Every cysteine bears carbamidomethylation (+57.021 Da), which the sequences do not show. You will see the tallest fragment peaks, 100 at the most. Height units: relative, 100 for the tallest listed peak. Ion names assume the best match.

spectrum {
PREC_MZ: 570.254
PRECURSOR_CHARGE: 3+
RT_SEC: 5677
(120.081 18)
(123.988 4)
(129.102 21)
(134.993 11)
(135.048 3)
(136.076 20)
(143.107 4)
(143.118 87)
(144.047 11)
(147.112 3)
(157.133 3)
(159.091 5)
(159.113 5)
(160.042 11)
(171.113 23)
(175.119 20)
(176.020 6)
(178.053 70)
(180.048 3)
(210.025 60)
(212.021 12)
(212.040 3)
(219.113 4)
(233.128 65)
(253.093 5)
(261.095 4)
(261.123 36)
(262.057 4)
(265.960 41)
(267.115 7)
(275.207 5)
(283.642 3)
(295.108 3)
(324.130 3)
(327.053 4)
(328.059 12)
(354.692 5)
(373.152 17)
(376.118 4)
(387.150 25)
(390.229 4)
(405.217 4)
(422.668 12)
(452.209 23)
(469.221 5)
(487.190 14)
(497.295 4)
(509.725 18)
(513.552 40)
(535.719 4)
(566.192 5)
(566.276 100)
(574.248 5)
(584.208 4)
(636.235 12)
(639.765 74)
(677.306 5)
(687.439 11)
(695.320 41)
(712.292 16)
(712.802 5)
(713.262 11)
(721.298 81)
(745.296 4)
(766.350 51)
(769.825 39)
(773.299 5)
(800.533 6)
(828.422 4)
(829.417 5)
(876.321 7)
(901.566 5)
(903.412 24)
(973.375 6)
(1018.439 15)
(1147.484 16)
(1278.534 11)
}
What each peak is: y1 +R = 175.12, y3 +YM = 469.22, y4 +P = 566.28, y4^2+ = 283.64, y5 +E = 695.32, y6 +A = 766.35, y7 +H = 903.41, y7^2+ = 452.21, y8 +D = 1018.44, y8^2+ = 509.73, y9 +E = 1147.48, y9^2+ = 574.25, y10 +M = 1278.53, y10^2+ = 639.77, y11^2+ +Y = 721.30, y12^2+ +P = 769.83, y12^3+ = 513.55, b2 +GL = 171.11, y5-H2O = 677.31, y11-H2O^2+ = 712.29, a2 = 143.12, PY-CO internal = 233.13, DH internal = 253.09, PY internal = 261.12, DHA internal = 324.13, MED internal = 376.12, PYMED internal = 636.24, imm. Y = 136.08
Peptide: GLPYMEDHAEPYMR
ID confidence: very high
Molecular formula: C75H109N19O23S2
Calculated mass: 1707.7385 Da
Bond coverage: 11 of 13
Order taken from the database: G1-L2, Y12-M13

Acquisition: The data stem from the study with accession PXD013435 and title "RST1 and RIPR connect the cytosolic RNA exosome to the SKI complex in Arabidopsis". Taxonomy: Arabidopsis thaliana. Experimental condition: strain: Col-0; material: flower buds. The peptides result from digestion with trypsin. Measured on Q Exactive.